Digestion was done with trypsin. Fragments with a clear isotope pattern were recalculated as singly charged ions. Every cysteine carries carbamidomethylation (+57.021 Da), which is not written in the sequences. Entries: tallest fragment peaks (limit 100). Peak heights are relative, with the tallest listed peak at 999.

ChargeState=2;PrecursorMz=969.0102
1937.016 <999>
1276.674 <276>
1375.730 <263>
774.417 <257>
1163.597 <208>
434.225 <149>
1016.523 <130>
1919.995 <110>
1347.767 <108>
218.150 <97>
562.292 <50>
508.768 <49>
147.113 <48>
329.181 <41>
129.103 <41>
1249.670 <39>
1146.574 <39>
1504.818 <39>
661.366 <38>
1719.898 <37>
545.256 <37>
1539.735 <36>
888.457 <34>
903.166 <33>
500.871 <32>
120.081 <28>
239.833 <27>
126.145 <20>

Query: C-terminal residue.
Residue: lysine (K).

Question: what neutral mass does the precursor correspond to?
Subtract 1.00728 from the m/z and multiply the result by 2: 1936.006 Da.

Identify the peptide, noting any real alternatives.
RLEFLDNQFLVQSEAK
Confidence in the match: almost certain

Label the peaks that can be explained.
1937.016 [parent] | 1276.674 [b10] | 1375.730 [b11] | 774.417 [b6] | 1163.597 [b9] | 434.225 [y4] | 1016.523 [b8] | 218.150 [y2] | 562.292 [y5] | 508.768 [b8++] | 147.113 [y1] | 329.181 [y3-H2O] | 129.103 [y1-H2O] | 1146.574 [b9-NH3] | 1719.898 [b14] | 545.256 [y5-NH3] | 888.457 [b7] | 120.081 [imm F]